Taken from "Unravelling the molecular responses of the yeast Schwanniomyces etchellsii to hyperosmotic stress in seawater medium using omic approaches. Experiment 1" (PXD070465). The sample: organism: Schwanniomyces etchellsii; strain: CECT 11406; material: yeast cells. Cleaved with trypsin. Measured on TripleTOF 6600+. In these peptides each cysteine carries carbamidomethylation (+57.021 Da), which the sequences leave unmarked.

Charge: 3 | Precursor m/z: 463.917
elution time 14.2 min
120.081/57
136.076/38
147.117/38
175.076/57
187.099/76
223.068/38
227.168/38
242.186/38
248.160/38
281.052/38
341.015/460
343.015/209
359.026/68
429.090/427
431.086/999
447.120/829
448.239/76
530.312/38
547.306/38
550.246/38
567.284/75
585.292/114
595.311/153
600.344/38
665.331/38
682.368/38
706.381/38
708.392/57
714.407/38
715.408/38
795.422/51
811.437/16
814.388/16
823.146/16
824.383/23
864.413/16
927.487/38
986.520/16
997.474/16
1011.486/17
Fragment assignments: 120.081 (Imm-F); 242.186 (b2+); 248.160 (y2+); 448.239 (y4+); 567.284 (b5-H2O+); 595.311 (y5+); 665.331 (b6-NH3+); 708.392 (y6+)
Match: KLNNDPIFAETK - 99%
Matched intensity: 12% | Cleavages seen: 5 of 11 | Precursor neutral mass: 1388.729 Da